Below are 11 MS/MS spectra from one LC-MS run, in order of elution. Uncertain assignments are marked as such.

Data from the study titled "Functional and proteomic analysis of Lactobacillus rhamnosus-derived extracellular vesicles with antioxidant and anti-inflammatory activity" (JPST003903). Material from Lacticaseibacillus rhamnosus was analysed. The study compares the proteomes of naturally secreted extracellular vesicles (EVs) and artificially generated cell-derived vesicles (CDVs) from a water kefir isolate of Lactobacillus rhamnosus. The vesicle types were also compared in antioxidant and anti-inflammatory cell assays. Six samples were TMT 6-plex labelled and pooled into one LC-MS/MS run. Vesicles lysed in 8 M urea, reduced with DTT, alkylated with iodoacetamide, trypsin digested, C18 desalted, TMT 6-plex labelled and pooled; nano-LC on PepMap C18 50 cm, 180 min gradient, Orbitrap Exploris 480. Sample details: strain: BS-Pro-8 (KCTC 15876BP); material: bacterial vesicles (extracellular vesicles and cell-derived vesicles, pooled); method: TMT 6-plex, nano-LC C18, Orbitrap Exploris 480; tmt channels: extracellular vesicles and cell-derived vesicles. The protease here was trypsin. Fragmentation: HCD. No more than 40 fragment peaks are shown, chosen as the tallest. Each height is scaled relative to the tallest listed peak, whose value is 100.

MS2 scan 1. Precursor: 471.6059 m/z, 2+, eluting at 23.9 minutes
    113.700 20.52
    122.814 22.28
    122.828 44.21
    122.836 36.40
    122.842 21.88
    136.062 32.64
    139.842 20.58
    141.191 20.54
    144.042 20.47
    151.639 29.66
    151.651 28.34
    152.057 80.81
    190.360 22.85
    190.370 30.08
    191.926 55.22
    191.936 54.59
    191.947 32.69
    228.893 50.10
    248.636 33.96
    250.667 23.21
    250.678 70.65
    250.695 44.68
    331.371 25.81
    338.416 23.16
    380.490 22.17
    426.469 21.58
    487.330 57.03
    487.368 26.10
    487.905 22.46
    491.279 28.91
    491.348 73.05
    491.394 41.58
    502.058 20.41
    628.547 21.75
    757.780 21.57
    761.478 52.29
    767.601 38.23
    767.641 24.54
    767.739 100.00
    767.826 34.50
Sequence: not identified

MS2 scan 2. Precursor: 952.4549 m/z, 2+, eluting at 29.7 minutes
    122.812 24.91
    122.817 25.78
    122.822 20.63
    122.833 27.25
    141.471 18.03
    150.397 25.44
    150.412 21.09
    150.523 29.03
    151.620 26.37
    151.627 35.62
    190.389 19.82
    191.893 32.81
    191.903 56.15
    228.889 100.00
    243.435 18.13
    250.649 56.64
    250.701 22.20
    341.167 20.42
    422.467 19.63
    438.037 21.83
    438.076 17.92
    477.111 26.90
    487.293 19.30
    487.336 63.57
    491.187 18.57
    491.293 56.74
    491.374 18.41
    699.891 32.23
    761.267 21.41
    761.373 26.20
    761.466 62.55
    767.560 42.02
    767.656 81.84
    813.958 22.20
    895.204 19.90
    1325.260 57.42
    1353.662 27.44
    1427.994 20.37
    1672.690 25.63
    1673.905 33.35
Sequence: unassigned

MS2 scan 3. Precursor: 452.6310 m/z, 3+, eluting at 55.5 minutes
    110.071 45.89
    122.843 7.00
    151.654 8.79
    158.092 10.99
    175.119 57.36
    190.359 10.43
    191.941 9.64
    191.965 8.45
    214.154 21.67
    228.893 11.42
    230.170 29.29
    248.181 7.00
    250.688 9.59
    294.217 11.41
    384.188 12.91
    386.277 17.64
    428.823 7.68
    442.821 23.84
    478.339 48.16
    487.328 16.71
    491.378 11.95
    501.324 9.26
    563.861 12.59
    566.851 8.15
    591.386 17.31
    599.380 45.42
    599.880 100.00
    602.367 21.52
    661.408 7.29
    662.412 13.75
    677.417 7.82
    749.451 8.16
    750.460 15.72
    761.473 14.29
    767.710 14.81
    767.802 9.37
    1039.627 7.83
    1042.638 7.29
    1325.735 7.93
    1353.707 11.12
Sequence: [+229.1629]-K[+229.1629]IAIAPER
Posterior probability: 0.80
Other contenders: none
Ions assigned: 175.119: y1, 294.217: b1++, 386.277: b3++, 442.821: b4++, 478.339: b5++, 591.386: b7++, 158.092: y1-NH3, 384.188: y3-NH3, 230.170: whole tag

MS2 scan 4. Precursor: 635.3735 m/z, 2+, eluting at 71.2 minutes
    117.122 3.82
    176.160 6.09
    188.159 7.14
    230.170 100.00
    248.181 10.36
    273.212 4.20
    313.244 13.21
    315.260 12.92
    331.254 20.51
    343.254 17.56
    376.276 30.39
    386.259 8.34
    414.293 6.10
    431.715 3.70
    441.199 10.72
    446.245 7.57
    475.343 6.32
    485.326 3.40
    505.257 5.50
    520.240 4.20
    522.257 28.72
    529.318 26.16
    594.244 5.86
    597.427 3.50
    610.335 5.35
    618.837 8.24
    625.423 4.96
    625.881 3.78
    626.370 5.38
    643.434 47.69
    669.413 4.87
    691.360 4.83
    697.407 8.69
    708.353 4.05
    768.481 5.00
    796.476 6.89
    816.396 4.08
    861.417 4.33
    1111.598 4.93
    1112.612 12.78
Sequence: unidentified

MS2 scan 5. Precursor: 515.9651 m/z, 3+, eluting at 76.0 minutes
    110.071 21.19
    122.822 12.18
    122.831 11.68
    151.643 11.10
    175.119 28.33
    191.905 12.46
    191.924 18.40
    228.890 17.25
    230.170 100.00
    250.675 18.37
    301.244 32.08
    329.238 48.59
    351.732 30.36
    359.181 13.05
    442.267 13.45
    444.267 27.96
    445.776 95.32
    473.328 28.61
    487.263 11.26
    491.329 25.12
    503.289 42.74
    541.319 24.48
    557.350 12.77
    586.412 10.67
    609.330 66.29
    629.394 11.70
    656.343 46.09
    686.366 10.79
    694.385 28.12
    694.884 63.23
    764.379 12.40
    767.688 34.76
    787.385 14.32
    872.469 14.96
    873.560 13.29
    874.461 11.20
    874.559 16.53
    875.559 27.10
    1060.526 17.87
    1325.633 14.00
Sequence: [+229.1629]-VPDDMLNK[+229.1629]R
Posterior probability: 0.80
Other contenders: none
Ions assigned: 175.119: y1, 445.776: y5++, 503.289: y6++, 609.330: y8++, 329.238: b1, 541.319: b3, 656.343: b4, 787.385: b5, 629.394: y3-NH3, 301.244: a1, 230.170: whole tag

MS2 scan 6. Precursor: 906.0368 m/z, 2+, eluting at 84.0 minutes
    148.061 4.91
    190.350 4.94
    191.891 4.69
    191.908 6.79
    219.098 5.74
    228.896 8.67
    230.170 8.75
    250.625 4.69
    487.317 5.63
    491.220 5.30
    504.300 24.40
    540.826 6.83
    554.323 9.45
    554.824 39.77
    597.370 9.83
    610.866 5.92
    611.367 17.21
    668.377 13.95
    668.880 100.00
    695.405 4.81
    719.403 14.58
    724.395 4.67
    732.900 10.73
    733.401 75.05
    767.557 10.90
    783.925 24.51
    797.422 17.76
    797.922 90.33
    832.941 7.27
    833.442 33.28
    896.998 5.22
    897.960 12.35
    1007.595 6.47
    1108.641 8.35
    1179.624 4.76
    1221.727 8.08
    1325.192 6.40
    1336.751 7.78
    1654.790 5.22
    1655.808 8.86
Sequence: [+229.1629]-ASVHAPSFPAAVAK[+229.1629]
Posterior probability: 0.35
Other contenders: none
Ions assigned: 487.317: b3, 695.405: b5, 230.170: whole tag

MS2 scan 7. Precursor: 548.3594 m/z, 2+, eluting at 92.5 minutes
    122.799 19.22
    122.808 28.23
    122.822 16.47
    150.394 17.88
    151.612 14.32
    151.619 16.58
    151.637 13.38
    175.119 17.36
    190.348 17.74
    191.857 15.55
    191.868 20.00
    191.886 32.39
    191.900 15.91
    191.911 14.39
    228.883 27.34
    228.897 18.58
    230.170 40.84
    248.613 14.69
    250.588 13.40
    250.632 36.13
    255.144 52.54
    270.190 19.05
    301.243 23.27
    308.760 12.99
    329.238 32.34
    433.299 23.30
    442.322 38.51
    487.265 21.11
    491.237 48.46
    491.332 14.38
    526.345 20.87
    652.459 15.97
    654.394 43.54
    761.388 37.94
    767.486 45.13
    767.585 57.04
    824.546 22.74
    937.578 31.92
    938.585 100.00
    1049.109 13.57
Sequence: [+229.1629]-VLPITAPR
Posterior probability: 0.80
Other contenders: none
Ions assigned: 175.119: y1, 654.394: y6, 767.486: y7, 329.238: b1, 442.322: b2, 652.459: b4, 824.546: b6, 255.144: y2-NH3, 301.243: a1, 230.170: whole tag

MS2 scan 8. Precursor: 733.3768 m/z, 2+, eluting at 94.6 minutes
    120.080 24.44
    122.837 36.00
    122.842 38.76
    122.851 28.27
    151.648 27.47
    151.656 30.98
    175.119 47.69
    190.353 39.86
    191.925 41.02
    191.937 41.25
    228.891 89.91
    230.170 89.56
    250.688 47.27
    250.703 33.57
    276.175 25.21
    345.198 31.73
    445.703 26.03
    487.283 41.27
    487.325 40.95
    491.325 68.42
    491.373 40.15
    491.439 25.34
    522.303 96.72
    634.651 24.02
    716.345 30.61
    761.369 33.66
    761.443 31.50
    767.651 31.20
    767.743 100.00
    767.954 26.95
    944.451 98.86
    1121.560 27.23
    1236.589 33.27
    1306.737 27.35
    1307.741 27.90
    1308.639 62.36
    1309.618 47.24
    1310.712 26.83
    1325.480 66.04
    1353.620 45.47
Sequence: [+229.1629]-DQENIDFLSR
Posterior probability: 0.60
Other contenders: none
Ions assigned: 175.119: y1, 522.303: y4, 1121.560: y9, 345.198: b1, 716.345: b4, 944.451: b6, 120.080: imm(F), 230.170: whole tag

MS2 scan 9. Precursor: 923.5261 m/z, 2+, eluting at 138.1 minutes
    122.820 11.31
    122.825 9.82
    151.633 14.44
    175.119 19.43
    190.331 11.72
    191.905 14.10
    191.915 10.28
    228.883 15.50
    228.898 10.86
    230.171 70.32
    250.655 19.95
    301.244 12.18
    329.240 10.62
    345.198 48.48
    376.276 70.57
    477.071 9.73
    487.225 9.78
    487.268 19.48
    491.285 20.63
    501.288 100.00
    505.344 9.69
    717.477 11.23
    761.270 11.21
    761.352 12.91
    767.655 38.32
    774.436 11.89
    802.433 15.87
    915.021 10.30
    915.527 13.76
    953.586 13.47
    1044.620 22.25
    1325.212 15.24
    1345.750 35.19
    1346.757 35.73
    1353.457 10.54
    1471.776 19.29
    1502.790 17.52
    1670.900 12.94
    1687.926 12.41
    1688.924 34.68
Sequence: [+229.1629]-VGDGPFPTELLDK[+229.1629]
Posterior probability: 0.55
Other contenders: none
Ions assigned: 376.276: y1, 717.477: y4, 1044.620: y7, 1345.750: y10, 329.240: b1, 501.288: b3, 802.433: b6, 301.244: a1, 774.436: a6, 915.021: prec-NH3++, 230.171: whole tag, 915.527: prec-NH3++ iso1, 1346.757: y10 iso1

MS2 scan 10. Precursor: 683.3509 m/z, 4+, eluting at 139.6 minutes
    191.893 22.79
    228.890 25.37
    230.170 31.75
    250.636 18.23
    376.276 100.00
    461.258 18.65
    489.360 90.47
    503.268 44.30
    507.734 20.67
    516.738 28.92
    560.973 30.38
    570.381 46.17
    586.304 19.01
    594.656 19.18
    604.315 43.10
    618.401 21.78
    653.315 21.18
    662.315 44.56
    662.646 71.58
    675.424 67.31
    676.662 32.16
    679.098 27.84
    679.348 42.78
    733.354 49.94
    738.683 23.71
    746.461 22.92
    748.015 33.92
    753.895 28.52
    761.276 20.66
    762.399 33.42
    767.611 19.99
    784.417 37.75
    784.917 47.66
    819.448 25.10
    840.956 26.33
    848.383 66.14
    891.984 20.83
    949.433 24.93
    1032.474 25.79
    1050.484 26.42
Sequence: [+229.1629]-SM[+15.9949]AELTESLAGTDRGNSEM[+15.9949]LK[+229.1629]
Posterior probability: 0.40
Other contenders: none
Ions assigned: 376.276: y1, 489.360: y2, 762.399: y12++, 503.268: y7-H2O++, 679.098: prec-NH3++++, 230.170: whole tag, 679.348: prec-NH3++++ iso1

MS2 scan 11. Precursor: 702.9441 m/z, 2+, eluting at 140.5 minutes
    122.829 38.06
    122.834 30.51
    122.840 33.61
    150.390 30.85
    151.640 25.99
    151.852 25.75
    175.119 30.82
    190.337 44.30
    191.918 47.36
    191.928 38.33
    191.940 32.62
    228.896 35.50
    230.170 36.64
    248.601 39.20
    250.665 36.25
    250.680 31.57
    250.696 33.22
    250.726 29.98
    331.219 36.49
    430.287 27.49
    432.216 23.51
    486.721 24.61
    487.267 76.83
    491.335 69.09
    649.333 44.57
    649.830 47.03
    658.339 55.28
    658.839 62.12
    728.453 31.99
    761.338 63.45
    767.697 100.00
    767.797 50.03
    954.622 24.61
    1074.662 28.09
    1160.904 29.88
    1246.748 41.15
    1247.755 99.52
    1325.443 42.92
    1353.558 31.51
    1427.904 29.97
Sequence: [+229.1629]-TVLANLLIYR
Posterior probability: 0.80
Other contenders: none
Ions assigned: 175.119: y1, 1074.662: y9, 331.219: b1, 430.287: b2, 728.453: b5, 954.622: b7, 230.170: whole tag